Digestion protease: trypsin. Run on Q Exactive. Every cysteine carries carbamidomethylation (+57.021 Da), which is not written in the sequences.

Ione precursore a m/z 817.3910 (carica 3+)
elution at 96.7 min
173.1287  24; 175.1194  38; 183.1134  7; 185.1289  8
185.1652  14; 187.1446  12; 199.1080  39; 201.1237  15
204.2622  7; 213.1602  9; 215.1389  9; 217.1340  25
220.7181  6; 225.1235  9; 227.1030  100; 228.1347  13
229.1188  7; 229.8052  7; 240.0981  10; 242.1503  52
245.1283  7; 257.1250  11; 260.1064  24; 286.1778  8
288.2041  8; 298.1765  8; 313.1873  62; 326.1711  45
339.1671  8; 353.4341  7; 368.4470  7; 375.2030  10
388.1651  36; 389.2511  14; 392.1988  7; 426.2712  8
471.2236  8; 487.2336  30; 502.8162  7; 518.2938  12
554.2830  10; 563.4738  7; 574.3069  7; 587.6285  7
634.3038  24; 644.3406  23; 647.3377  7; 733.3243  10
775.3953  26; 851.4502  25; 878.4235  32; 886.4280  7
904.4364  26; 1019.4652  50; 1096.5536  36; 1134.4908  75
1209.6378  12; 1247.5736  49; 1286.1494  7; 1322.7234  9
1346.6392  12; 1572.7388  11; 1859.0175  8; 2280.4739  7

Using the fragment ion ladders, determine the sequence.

The precursor, m/z 817.3910 with charge state 3+, has neutral mass 2449.151 Da.

y fragments, read from the C-terminus, starting with one water and one proton (19.018):
y1 175.1194: +156.1016 = R
y2 288.2041: +113.0847 = L/I
y3 389.2511: +101.0470 = T
y4 518.2938: +129.0427 = E
y5 647.3377: +129.0439 = E
y6 775.3953: +128.0576 = Q
y7 904.4364: +129.0411 = E
y8 1019.4652: +115.0288 = D
y9 1134.4908: +115.0256 = D
y10 1247.5736: +113.0828 = L/I
y11 1346.6392: +99.0656 = V
y13 1572.7388: +226.0996 = perhaps E + P (order unknown)
Delta mass, final y ion to intact peptide (MH+): 877.42 = a stretch of undetermined residues

b series (read from the N-terminus; start 1.007, a proton):
b2 260.1064: +259.0991 = perhaps C(+57.02) + V, or M + Q (order unknown)
b3 388.1651: +128.0587 = Q
b4 487.2336: +99.0685 = V
b5 634.3038: +147.0702 = F
b7 878.4235: +244.1197 = perhaps F + P, or L/I + M (order unknown)

Reading, N- to C-terminus: {259.0991}QVF{244.1197}{226.0996}VLDDEQEETLR (unresolved stretches are given as masses). Read L as L or I.

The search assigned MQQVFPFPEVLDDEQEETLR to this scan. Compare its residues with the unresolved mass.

MQ weighs 259.099, for the gap of 259.0991.
PF weighs 244.121, for the gap of 244.1197.
PE weighs 226.095, for the gap of 226.0996.
The whole peptide comes to 2449.147 Da, against 2449.151 measured.

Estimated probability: 99%
Peaks accounted for:
175.1194,y1+
260.1064,b2+
288.2041,y2+
326.1711,int(PEV)
375.2030,int(QVF)
388.1651,b3+
389.2511,y3+
392.1988,int(FPF)
471.2236,int(PFPE)
487.2336,b4+
518.2938,y4+
554.2830,int(PEVLD)
634.3038,b5+
647.3377,y5+
775.3953,y6+
878.4235,b7+
886.4280,y7-H2O+
904.4364,y7+
1019.4652,y8+
1134.4908,y9+
1247.5736,y10+
1346.6392,y11+
1572.7388,y13+